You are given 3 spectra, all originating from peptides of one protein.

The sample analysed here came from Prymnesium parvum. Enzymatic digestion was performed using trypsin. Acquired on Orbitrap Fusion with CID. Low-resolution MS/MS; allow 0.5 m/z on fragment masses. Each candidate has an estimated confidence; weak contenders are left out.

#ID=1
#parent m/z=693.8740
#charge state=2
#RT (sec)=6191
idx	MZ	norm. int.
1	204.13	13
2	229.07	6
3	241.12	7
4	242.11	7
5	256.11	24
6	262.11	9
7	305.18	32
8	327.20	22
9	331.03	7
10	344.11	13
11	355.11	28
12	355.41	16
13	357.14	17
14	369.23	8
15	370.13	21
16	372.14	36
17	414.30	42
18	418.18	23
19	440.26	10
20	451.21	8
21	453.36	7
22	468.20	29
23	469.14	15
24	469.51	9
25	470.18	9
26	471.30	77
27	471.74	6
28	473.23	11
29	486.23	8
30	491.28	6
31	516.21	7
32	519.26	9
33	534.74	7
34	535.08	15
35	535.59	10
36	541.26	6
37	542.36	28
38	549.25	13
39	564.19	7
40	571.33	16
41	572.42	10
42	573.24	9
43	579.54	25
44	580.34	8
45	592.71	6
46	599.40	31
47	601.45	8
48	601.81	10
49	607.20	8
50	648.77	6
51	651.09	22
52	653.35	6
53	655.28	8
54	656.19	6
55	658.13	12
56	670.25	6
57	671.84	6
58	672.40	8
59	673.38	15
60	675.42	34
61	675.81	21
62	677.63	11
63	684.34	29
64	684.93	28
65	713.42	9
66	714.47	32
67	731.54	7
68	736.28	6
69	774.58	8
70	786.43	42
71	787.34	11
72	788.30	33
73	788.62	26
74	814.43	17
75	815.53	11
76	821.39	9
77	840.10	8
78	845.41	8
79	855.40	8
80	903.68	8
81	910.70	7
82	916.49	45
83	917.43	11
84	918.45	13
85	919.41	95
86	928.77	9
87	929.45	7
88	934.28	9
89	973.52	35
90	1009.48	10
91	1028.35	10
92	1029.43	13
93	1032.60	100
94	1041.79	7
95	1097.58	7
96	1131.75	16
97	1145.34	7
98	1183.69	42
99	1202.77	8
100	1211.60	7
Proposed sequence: LAAVLMDMAGPLGK
Est. probability: 99%
Annotated peaks: 204.13: y(2) | 256.11: b(3) | 327.20: a(4) | 355.11: b(4) | 414.30: y(4) | 440.26: a(5) | 453.36: y(5)-H2O | 468.20: b(5) | 471.30: y(5) | 542.36: y(6) | 571.33: a(6) | 599.40: b(6) | 601.81: y(12)(2+) | 673.38: y(7) | 684.93: parent-H2O(2+) | 714.47: b(7) | 788.30: y(8) | 845.41: b(8) | 916.49: b(9) | 917.43: b(9) M+1 | 919.41: y(9) | 973.52: b(10) | 1032.60: y(10) | 1131.75: y(11) | 1183.69: b(12) | 1202.77: y(12)

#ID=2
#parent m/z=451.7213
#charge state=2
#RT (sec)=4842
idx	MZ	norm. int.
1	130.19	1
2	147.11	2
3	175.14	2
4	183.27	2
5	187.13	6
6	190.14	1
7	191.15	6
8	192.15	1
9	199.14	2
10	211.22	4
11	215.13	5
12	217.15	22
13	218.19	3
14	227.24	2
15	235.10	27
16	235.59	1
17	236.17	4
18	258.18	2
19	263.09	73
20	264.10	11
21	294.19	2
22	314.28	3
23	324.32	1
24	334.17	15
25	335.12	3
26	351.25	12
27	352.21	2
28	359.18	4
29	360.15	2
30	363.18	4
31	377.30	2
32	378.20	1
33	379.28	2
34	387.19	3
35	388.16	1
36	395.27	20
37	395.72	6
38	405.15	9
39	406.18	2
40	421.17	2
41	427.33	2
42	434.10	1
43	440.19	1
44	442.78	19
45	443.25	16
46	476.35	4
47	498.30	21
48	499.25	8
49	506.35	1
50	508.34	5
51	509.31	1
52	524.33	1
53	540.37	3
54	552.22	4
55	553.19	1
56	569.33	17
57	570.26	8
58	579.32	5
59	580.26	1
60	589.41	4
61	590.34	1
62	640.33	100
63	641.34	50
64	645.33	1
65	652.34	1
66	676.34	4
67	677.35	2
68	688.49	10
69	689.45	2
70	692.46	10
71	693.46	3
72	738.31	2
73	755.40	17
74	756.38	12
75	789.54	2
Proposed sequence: FDAAFGFK
Est. probability: 99%
Annotated peaks: 147.11: y(1) | 235.10: a(2) | 263.09: b(2) | 294.19: y(2) | 334.17: b(3) | 351.25: y(3) | 352.21: y(3) M+1 | 387.19: b(4)-H2O | 405.15: b(4) | 406.18: b(4) M+1 | 442.78: parent-H2O(2+) | 498.30: y(4) | 499.25: y(4) M+1 | 552.22: b(5) | 553.19: b(5) M+1 | 569.33: y(5) | 570.26: y(5) M+1 | 640.33: y(6) | 641.34: y(6) M+1 | 755.40: y(7) | 756.38: b(7)

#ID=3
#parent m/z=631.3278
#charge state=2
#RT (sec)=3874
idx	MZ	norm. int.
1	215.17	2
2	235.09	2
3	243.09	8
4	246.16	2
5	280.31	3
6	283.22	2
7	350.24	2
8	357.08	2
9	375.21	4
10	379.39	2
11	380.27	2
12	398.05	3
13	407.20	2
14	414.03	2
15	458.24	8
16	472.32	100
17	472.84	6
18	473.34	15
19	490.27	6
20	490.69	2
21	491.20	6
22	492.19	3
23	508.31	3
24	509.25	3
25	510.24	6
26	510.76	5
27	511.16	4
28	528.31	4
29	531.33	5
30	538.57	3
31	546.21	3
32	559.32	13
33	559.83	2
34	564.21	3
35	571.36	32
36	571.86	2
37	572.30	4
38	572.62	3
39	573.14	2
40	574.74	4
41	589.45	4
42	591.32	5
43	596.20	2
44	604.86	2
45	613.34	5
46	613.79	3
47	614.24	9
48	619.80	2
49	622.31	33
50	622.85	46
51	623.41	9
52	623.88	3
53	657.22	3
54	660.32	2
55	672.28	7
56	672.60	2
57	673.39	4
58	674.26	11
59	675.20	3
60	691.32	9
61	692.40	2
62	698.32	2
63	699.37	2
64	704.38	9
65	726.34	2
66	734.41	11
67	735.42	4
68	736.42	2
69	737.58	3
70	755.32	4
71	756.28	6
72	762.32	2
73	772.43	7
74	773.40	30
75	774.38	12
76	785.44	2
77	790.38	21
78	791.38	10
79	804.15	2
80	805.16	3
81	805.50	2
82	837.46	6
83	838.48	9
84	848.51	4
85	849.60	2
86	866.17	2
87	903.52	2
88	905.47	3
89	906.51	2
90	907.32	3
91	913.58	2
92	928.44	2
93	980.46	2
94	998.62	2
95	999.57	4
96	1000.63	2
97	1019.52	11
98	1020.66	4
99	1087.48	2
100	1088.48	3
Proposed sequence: LENGNYVPSLR
Est. probability: 99%
Annotated peaks: 215.17: a(2) | 243.09: b(2) | 375.21: y(3) | 472.32: y(4) | 528.31: b(5) | 571.36: y(5) | 622.31: parent-H2O(2+) | 674.26: b(6)-NH3 | 675.20: b(6)-NH3 M+1 | 691.32: b(6) | 692.40: b(6) M+1 | 734.41: y(6) | 735.42: y(6) M+1 | 772.43: b(7)-H2O | 773.40: b(7)-NH3 | 774.38: b(7)-NH3 M+1 | 790.38: b(7) | 791.38: b(7) M+1 | 848.51: y(7) | 849.60: y(7) M+1 | 905.47: y(8) | 906.51: y(8) M+1 | 1019.52: y(9) | 1020.66: y(9) M+1 | 1087.48: b(10)

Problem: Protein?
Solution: Uncharacterized protein (AB1Y20_004969, A0AB34J568).

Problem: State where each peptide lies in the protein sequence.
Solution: LAAVLMDMAGPLGK (365-378), FDAAFGFK (470-477), LENGNYVPSLR (601-611).

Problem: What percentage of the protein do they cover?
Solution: Coverage by residue: 33 of 665 (5%).